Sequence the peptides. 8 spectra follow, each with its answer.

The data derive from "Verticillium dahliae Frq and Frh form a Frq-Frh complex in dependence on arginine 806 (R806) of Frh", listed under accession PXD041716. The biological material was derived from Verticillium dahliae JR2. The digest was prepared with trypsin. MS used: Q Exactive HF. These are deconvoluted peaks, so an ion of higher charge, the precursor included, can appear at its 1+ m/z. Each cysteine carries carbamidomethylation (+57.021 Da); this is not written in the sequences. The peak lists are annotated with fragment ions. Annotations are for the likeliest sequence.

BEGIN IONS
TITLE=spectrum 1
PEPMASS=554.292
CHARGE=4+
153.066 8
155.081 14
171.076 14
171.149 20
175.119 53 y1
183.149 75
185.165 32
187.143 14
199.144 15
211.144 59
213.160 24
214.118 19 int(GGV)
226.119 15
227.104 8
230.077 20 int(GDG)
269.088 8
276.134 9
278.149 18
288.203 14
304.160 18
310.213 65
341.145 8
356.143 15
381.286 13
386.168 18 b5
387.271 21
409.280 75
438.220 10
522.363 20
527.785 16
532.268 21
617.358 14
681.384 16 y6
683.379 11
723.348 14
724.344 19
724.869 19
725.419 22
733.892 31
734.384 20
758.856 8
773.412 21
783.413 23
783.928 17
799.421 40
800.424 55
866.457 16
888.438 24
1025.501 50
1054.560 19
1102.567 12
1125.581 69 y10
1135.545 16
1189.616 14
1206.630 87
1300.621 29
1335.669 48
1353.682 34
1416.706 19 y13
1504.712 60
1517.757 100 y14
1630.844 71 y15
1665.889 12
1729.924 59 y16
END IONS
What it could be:
#1 VGDGGVVLTGPHPEFAAANLHR, probability 0.90
Bonds covered: 8 of 21

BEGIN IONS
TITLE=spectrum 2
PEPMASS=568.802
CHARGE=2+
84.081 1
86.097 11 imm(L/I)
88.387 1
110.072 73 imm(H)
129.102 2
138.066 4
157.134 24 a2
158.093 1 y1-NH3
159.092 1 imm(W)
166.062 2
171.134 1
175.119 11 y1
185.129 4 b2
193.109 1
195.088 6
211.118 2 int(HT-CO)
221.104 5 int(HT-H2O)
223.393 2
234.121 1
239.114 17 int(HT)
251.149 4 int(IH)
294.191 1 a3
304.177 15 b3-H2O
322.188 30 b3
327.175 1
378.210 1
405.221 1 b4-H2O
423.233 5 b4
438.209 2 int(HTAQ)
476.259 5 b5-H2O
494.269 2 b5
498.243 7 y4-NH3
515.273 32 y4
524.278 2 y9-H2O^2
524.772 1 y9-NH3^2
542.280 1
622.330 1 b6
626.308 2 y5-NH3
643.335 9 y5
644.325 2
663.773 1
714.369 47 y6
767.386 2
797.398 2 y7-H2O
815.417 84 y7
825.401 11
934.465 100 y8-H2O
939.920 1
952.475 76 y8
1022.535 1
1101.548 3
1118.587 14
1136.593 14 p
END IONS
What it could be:
#1 AIHTAQPGWR, probability 0.99
Bonds covered: 6 of 9

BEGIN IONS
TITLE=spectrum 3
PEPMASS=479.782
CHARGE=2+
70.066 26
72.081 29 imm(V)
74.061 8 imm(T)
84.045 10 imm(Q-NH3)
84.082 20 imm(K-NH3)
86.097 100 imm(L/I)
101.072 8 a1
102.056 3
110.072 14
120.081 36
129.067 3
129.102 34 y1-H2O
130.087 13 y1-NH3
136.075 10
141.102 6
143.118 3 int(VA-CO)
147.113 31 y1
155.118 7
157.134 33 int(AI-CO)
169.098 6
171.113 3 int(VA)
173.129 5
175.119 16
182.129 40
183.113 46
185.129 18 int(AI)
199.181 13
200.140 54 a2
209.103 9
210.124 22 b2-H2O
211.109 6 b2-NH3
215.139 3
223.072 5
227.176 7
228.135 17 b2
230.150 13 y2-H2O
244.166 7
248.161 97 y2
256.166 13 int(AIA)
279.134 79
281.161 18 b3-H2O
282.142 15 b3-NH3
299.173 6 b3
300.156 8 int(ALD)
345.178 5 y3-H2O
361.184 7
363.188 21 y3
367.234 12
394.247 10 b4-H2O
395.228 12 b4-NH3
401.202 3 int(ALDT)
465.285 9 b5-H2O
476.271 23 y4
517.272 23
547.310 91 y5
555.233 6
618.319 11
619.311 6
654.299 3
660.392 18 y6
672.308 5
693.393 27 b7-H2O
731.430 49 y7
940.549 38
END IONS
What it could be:
#1 QVAIALDTK, probability 0.99
Bonds covered: 7 of 8

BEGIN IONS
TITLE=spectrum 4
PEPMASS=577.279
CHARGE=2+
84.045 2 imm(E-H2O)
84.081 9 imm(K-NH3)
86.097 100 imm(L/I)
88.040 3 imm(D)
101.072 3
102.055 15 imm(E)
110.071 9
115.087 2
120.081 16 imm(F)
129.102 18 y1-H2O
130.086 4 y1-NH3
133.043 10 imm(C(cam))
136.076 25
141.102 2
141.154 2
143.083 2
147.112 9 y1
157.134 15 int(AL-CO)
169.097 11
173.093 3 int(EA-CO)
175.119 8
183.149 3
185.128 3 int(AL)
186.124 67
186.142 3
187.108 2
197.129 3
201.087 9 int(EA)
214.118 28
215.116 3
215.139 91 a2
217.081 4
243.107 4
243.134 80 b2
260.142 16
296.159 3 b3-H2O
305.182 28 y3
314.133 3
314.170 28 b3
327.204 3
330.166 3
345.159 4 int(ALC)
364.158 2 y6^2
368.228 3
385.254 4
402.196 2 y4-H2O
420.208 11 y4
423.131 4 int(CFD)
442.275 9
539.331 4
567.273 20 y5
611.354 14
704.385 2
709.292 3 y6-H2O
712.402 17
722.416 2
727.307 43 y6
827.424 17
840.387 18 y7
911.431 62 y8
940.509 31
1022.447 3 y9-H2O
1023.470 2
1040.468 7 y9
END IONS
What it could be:
#1 LEALCFDGTK, probability 0.90
Bonds covered: 8 of 9

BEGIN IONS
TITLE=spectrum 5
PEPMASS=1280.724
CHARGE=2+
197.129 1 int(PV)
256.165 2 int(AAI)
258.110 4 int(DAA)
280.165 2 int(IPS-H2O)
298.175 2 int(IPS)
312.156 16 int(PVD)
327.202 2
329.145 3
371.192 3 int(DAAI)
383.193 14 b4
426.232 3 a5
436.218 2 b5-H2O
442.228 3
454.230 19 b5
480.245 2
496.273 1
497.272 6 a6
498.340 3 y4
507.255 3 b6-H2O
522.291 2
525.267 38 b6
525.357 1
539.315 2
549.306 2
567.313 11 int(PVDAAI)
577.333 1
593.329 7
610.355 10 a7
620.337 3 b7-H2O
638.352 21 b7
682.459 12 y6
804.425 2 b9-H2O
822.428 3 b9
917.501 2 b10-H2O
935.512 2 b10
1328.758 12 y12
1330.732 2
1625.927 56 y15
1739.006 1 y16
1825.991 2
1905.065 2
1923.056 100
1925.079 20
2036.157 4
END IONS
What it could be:
#1 APVDAAIPSIPSIPISYADALPILR, probability 0.90
Bonds covered: 9 of 24

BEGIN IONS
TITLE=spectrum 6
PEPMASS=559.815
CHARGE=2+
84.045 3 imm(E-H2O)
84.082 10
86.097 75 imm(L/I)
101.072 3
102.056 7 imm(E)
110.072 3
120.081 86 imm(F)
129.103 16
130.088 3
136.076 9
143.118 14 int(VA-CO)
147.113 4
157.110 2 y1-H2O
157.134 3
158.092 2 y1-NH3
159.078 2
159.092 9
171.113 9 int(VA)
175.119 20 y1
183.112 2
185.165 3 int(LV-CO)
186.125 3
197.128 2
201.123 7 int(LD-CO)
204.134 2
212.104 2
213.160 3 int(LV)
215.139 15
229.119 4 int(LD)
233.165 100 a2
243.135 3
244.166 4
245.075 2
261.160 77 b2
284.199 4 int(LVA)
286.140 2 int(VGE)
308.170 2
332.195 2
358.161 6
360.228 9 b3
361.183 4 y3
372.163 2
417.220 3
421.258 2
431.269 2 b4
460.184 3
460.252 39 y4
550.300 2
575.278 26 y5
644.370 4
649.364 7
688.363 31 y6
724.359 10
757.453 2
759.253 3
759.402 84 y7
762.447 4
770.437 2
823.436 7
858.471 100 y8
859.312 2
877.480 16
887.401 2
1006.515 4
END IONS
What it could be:
#1 FLVALDVGER, probability 0.99
Bonds covered: 7 of 9

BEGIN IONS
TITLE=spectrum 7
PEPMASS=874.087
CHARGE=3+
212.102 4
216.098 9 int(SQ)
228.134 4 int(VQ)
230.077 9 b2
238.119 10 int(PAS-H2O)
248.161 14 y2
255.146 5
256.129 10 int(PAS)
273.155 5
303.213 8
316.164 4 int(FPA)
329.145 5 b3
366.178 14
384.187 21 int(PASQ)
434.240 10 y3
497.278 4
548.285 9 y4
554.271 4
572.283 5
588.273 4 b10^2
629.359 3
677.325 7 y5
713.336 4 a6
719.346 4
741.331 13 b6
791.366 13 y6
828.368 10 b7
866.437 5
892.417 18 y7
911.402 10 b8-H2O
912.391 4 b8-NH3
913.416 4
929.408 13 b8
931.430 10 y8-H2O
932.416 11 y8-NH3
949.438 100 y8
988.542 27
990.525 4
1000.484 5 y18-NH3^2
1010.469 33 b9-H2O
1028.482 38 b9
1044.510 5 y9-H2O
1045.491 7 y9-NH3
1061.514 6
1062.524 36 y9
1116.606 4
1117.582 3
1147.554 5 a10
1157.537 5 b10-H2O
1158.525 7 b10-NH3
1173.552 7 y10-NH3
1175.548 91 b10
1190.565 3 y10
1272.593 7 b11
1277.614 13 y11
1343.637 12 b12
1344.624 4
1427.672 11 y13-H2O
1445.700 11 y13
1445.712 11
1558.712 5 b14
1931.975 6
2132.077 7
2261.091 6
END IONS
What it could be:
#1 DNVQFHSTVFPASQLGTNENWTK, probability 0.99
Bonds covered: 18 of 22

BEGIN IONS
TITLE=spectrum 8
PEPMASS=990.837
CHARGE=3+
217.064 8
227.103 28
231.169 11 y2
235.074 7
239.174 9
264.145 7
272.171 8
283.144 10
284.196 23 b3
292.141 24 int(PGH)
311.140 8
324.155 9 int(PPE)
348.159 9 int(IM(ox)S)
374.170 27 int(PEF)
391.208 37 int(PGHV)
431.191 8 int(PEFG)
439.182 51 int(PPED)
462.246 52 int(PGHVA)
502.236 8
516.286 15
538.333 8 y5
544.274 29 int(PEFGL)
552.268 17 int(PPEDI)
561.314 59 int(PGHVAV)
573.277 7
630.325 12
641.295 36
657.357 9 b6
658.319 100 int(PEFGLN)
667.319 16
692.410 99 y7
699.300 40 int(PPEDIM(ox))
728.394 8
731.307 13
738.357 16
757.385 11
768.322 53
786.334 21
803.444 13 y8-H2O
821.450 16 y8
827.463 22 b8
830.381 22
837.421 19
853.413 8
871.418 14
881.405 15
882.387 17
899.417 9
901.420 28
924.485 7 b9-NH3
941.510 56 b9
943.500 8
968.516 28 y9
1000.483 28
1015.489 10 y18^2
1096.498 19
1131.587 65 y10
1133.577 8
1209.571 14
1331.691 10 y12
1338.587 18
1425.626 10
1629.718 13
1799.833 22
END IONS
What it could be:
#1 ALVPEFGLNPPEDIM(ox)SIYFEPGHVAVL, probability 0.90
Bonds covered: 11 of 26